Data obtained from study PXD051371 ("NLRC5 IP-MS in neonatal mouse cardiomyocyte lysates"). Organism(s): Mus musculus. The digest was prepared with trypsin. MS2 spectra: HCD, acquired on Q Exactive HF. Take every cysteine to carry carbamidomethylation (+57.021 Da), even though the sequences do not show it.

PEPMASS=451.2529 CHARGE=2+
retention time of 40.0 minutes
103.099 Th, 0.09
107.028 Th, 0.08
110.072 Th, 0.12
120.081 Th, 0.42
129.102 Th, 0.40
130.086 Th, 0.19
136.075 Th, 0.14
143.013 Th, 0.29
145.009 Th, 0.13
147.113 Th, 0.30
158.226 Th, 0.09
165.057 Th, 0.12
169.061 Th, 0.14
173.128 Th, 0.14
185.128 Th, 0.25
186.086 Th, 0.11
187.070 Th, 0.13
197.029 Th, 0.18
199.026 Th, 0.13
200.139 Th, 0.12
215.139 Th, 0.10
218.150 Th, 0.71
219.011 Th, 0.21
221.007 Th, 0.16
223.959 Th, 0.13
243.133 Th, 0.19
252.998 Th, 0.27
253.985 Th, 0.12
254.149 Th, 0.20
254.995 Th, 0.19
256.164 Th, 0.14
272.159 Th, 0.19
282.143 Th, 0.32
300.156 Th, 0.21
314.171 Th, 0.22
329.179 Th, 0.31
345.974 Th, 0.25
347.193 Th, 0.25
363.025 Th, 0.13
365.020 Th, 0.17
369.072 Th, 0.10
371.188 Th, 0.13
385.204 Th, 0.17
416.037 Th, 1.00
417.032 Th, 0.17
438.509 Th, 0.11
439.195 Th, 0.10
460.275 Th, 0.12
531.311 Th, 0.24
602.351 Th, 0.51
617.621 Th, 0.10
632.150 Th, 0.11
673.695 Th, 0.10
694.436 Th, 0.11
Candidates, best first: {"(fo)-ASIAALEAK": "85%", "none of these": "15%"}
Modifications: formylation on the N-terminus
Molecular formula: C39H68N10O14
Calculated monoisotopic mass: 900.4916 Da
Bonds covered: 7 of 8
From protein: Myosin-9 (Myh9, Q8VDD5)
Protein's organism: Mus musculus
Fragment annotation:
m/z 147.113: y1
m/z 218.150: y2
m/z 347.193: y3
m/z 460.275: y4
m/z 531.311: y5
m/z 602.351: y6
m/z 187.070: b2
m/z 300.156: b3
m/z 371.188: b4
m/z 129.102: y1-H2O
m/z 130.086: y1-NH3
m/z 200.139: y2-H2O
m/z 329.179: y3-H2O
m/z 169.061: b2-H2O
m/z 282.143: b3-H2O
m/z 272.159: a3
m/z 256.164: IAA internal
m/z 314.171: ALE internal